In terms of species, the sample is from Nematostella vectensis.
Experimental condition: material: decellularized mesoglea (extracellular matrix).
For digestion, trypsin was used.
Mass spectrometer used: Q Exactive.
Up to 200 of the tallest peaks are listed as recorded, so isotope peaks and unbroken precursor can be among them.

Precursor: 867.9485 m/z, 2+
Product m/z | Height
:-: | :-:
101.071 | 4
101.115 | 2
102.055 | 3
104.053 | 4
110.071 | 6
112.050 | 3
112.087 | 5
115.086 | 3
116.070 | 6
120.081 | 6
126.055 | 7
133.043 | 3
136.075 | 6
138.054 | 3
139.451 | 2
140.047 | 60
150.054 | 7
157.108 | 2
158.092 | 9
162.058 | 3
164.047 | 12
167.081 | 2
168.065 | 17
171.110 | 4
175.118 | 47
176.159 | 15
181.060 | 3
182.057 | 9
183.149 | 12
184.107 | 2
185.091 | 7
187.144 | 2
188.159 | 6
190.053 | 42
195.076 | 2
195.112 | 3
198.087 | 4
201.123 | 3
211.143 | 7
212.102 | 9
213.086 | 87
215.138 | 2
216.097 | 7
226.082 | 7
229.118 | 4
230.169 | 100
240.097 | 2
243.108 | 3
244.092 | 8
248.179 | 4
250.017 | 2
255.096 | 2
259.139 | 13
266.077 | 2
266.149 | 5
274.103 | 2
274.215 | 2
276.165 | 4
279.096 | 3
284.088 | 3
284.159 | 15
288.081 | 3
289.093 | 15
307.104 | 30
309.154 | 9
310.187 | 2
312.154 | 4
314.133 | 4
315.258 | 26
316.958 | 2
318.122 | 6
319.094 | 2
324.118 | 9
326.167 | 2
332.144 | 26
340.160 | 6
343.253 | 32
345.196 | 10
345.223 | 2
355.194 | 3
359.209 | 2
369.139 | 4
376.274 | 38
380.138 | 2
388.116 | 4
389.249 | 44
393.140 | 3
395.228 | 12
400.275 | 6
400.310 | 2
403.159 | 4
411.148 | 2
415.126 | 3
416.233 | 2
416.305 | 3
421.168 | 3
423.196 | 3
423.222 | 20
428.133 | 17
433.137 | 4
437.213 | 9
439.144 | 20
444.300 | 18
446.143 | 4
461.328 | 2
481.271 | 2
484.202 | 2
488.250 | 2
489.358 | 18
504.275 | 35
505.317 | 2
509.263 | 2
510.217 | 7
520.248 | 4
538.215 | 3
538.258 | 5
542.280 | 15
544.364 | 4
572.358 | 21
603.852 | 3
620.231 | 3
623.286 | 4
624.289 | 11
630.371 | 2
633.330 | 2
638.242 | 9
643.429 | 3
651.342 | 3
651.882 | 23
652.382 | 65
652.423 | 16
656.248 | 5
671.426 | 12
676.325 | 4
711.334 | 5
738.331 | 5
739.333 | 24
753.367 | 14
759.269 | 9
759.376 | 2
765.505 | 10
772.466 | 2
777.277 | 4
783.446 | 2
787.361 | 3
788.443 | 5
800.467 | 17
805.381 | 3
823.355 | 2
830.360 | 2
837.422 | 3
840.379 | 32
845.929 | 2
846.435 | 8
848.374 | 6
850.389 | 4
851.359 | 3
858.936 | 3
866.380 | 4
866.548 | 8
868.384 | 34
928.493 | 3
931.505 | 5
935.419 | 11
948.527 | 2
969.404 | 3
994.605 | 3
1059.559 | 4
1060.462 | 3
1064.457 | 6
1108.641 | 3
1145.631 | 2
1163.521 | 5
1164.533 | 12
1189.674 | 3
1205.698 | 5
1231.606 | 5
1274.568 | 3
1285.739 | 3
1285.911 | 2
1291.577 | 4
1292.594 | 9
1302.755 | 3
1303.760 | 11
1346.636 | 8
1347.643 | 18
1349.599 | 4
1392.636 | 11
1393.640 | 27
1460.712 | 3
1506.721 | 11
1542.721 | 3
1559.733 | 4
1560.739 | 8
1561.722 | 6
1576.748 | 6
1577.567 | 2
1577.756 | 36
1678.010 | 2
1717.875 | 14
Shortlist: {"(+229.16)-LTQVEMQGDDITR": "99%"}
Explained intensity: 26%
Protein's organism: Nematostella vectensis
Ion assignments: 101.07 -> Imm-Q, 102.06 -> Imm-E, 104.05 -> Imm-M, 112.09 -> Imm-R-NH3, 157.11 -> y1-H2O, 158.09 -> y1-NH3, 175.12 -> y1, 230.17 -> whole tag, 259.14 -> y2-NH3, 276.17 -> y2, 288.08 -> GDD internal, 315.26 -> a1, 343.25 -> b1, 389.25 -> y3, 416.31 -> a2, 444.30 -> b2, 504.28 -> y4, 544.36 -> a3, 572.36 -> b3, 643.43 -> a4, 671.43 -> b4, 676.33 -> y6, 783.45 -> b5-NH3, 787.36 -> y7-NH3, 800.47 -> b5, 858.94 -> precursor-H2O++, 931.51 -> b6, 935.42 -> y8, 1059.56 -> b7, 1064.46 -> y9, 1163.52 -> y10, 1231.61 -> b9, 1274.57 -> y11-NH3, 1291.58 -> y11, 1346.64 -> b10, 1392.64 -> y12